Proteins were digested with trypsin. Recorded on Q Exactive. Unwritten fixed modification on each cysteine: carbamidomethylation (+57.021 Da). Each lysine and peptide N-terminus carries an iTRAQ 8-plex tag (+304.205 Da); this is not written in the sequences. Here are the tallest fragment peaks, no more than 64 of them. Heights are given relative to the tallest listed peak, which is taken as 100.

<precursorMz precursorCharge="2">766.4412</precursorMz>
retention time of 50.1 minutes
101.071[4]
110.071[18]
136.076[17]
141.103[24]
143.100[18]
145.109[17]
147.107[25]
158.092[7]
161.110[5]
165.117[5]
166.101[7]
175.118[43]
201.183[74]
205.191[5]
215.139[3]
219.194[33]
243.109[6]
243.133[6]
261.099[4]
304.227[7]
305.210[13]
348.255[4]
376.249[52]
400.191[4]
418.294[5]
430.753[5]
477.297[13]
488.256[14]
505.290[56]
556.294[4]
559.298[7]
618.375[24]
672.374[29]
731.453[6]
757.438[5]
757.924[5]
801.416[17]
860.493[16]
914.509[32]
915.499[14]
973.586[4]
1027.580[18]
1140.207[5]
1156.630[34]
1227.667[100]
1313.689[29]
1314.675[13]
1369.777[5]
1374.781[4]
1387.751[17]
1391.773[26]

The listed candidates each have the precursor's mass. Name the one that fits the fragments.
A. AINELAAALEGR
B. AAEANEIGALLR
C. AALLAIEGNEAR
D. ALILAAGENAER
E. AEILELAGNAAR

E = AEILELAGNAAR. The number of matched b and y ions is 3 for A, 3 for B, 3 for C, 3 for D and 14 for E.

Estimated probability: 0.99
Assignments: 505.290: b2, 376.249: b1, 175.118: y1, 1156.630: y11, 914.509: y9, 672.374: y7, 618.375: b3, 1027.580: y10, 801.416: y8, 860.493: b5, 488.256: y5, 305.210: tag ion, 477.297: a2, 158.092: y1-NH3, 559.298: y6, 243.109: AGN internal, 731.453: b4, 243.133: EI internal, 757.438: precursor-H2O++, 757.924: precursor-NH3++, 973.586: b6, 348.255: a1, 215.139: EI-CO internal